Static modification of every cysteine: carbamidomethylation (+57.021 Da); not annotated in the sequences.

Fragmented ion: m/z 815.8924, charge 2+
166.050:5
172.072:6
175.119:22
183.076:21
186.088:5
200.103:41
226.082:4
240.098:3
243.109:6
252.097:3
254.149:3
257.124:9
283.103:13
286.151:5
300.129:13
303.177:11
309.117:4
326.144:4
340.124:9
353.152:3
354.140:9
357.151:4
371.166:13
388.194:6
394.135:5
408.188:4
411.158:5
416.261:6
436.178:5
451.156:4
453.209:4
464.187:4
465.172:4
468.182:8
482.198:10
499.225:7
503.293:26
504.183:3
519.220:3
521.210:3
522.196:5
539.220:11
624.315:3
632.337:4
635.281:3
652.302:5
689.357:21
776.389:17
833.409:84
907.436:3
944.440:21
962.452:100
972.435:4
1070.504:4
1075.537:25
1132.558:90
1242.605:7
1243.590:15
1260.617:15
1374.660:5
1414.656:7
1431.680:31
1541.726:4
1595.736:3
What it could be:
- AQGNQGIEGSGESLQR (99%)
PTMs: none
Error: -0.3 ppm
Intensity explained: 84%
Fragment annotation: 175.119 y1, 303.177 y2, 416.261 y3, 503.293 y4, 632.337 y5, 689.357 y6, 776.389 y7, 833.409 y8, 962.452 y9, 1075.537 y10, 1132.558 y11, 1260.617 y12, 1374.660 y13, 1431.680 y14, 200.103 b2, 257.124 b3, 371.166 b4, 499.225 b5, 286.151 y2-17, 944.440 y9-18, 1242.605 y12-18, 1243.590 y12-17, 1414.656 y14-17, 1541.726 y15-18, 183.076 b2-17, 240.098 b3-17, 353.152 b4-18, 354.140 b4-17, 482.198 b5-17, 539.220 b6-17, 652.302 b7-17, 172.072 internal GN, 186.088 internal QG, 243.109 internal NQ, 300.129 internal QGN, 357.151 internal GNQG

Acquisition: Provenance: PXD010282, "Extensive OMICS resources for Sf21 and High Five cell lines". The study's record names Spodoptera frugiperda and Trichoplusia ni. Conditions of this sample: strain: Sf21; material: cells; extract: tryptic peptides, high pH reversed-phase prefractionated; method: MaxQuant Andromeda peak list, HCD FTMS. The digest was prepared with trypsin. The peak lists were processed by MaxQuant, which moves fragments of known charge to their 1+ m/z.